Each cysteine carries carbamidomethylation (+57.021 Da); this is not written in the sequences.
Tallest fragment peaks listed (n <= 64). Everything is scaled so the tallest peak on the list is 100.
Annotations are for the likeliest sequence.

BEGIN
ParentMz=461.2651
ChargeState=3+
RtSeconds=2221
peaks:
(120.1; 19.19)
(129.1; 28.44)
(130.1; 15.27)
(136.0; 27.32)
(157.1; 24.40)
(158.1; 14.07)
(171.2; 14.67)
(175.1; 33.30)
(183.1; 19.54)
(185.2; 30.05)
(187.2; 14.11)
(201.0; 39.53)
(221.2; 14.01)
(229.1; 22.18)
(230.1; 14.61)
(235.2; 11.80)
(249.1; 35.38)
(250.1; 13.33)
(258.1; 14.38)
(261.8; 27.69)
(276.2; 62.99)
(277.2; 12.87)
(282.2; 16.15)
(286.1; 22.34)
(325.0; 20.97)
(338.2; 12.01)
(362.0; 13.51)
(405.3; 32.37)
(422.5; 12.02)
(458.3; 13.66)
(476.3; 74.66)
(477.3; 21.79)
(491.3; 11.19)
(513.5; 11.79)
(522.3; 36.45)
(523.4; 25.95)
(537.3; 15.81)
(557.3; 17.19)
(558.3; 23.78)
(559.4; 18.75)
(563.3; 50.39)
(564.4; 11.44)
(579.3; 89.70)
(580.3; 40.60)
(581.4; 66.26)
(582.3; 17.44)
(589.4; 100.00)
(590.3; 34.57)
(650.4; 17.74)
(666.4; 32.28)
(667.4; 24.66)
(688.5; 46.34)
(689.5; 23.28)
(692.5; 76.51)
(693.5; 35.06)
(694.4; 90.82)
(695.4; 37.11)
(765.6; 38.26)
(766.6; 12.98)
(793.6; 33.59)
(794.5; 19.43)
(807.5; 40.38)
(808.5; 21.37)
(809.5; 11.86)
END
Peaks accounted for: 129.1 = a1 | 157.1 = y1-H2O | 175.1 = y1 | 258.1 = a2 or y2-H2O | 276.2 = y2 | 286.1 = b2 | 405.3 = y3 | 458.3 = y4-H2O | 476.3 = y4 | 477.3 = y4 isotope | 563.3 = b5-H2O | 564.4 = b5-H2O isotope | 581.4 = b5 | 582.3 = b5 isotope | 589.4 = y5 | 590.3 = y5 isotope | 688.5 = y6 | 689.5 = y6 isotope | 694.4 = b6 | 695.4 = b6 isotope | 793.6 = b7 | 794.5 = b7 isotope
Candidate sequences:
  REPPTLVLAETR | confident
Mods: none | Formula: C60H104N18O19 | Calculated monoisotopic mass: 1380.7725 Da | Mass error: +0.7 ppm | Explained intensity: 46% | Backbone bonds with an ion: 8 of 11 | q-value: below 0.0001 | Source protein: Uncharacterized protein (TGME49_225020, S8G5Q1) | Residues: 979-990 | Protein's organism: Toxoplasma gondii

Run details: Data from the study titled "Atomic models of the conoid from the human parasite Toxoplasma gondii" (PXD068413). This sample is of Toxoplasma gondii origin. Digestion: trypsin. The peptides were measured on Orbitrap Eclipse. Fragment m/z values are accurate only to about 0.5.